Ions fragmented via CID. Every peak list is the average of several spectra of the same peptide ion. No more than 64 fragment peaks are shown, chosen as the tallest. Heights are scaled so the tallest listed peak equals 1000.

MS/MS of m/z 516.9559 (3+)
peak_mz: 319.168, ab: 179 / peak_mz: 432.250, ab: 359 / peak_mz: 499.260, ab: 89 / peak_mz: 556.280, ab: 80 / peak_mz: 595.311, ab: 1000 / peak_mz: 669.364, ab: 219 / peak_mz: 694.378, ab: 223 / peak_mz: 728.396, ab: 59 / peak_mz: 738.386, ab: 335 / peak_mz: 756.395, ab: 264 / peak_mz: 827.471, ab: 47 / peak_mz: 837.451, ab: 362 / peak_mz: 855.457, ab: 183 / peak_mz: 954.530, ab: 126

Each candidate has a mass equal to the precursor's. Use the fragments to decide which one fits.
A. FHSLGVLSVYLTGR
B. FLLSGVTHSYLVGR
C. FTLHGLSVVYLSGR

Option C: FTLHGLSVVYLSGR.

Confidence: near certain
Fragment assignments: 319.168 [y3], 432.250 [y4], 499.260 [b4], 556.280 [b5], 595.311 [y5], 669.364 [b6], 694.378 [y6], 728.396 [a7], 738.386 [b7-H2O], 756.395 [b7], 827.471 [a8], 837.451 [b8-H2O], 855.457 [b8], 954.530 [b9]